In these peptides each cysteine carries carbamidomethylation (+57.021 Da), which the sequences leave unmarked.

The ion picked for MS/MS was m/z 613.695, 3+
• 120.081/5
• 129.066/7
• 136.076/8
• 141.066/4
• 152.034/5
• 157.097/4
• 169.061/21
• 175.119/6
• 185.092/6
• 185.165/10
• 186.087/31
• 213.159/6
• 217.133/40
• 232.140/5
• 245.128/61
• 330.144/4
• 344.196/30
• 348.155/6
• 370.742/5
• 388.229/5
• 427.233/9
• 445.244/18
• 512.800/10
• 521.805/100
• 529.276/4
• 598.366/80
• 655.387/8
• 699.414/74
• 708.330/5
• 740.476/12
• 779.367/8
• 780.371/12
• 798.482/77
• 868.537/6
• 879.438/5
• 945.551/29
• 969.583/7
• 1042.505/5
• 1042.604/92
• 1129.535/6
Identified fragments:
y1: 175.119
a2: 185.165
b2: 213.159
y5^2: 370.742
y12-18^2: 655.387
y5: 740.476
y7: 868.537
y8: 969.583
Leading candidate: LVEAVGSTITGAPIIK[+114.0429]R
How sure: 90%
Molecular formula: C81H143N23O25; Monoisotopic mass: 1838.0625 Da; Share of listed intensity explained: 7%; Cleavages seen: 5 of 16; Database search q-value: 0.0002; From protein: Putative Zn2 transporter MSC2 (Cation diffusion facilitator superfamily) (A0A0F7SKI0); Taxon: Phaffia rhodozyma; Neutral mass: 1838.063 Da
Further peaks fit a co-eluting peptide: GQPFVTPIGVGR (2+, m/z 614.35): b2 186.087, y2 232.140, y4 388.229, b5 529.276, y6 598.366, y7 699.414, y8 798.482, y9 945.551, y10 1042.604

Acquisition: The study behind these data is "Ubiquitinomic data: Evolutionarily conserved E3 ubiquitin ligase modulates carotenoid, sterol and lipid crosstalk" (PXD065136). Derived from Phaffia rhodozyma. Sample conditions: strain: CBS 6938; genotype: wild type; material: cells; time: 12 h culture; extract: K-ε-GG ubiquitin remnant peptide enrichment. Protein digestion was performed with trypsin. These are HCD spectra acquired on Q Exactive HF-X.